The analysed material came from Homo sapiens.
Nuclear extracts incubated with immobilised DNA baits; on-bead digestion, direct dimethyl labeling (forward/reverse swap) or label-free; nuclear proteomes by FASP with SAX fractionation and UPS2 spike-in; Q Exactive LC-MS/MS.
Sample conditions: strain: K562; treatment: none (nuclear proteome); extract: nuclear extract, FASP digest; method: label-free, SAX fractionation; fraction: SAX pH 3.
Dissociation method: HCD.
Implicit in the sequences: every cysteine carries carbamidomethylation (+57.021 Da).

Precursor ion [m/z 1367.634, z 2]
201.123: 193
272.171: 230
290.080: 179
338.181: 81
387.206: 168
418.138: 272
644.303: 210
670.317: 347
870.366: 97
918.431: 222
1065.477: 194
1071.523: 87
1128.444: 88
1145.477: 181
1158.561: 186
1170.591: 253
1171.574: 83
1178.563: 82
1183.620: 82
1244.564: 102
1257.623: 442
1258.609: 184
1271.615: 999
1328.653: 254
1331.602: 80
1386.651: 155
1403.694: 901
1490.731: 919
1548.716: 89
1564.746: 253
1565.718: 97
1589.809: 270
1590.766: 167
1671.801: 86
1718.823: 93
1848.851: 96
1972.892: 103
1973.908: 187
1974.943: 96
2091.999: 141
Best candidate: LLCEQNEEEVSPQLFTFHEAVSQ
Posterior probability: 90%
Modifications: only the fixed ones
Calculated monoisotopic mass: 2733.2592 Da
Bond coverage: 9 of 22
From protein: Kinesin-like protein KIF2A (KIF2A, O00139)
Neutral mass: 2733.253 Da
Stretches of unproven order: L1-C3, E4-Q5, N6-E8, P12-Q13, L14-F15, T16-F17, H18-Q23
Ion assignments:
201.123: 193 unassigned
272.171: 230 unassigned
290.080: 179 CE internal
338.181: 81 unassigned
387.206: 168 b3
418.138: 272 CEQ internal
644.303: 210 b5
670.317: 347 y6
870.366: 97 b7-NH3
918.431: 222 y8
1065.477: 194 unassigned
1071.523: 87 unassigned
1128.444: 88 b9-NH3
1145.477: 181 b9
1158.561: 186 unassigned
1170.591: 253 unassigned
1171.574: 83 unassigned
1178.563: 82 y10
1183.620: 82 unassigned
1244.564: 102 b10
1257.623: 442 unassigned
1258.609: 184 unassigned
1271.615: 999 unassigned
1328.653: 254 unassigned
1331.602: 80 b11
1386.651: 155 y12-NH3
1403.694: 901 y12
1490.731: 919 y13
1548.716: 89 unassigned
1564.746: 253 unassigned
1565.718: 97 unassigned
1589.809: 270 y14
1590.766: 167 unassigned
1671.801: 86 unassigned
1718.823: 93 y15
1848.851: 96 unassigned
1972.892: 103 unassigned
1973.908: 187 unassigned
1974.943: 96 unassigned
2091.999: 141 unassigned